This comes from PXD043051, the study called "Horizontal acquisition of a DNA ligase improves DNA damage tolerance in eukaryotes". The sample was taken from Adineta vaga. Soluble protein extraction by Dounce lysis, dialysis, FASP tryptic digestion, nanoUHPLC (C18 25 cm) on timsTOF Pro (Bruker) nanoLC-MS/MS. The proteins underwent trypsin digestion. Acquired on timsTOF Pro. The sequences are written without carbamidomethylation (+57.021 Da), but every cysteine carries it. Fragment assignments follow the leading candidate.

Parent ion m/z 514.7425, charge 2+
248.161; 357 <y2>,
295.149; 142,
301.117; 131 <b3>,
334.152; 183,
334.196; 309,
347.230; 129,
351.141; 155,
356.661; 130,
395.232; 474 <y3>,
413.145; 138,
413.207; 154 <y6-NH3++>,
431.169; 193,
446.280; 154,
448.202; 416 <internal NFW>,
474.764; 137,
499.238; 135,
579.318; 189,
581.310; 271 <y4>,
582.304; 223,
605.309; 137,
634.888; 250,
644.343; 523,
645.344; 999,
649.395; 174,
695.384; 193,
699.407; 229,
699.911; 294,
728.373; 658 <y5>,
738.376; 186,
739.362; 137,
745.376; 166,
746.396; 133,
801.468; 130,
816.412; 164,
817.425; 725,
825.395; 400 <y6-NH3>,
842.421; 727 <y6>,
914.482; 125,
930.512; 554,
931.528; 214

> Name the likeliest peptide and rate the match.
DANFWFTK - 0.99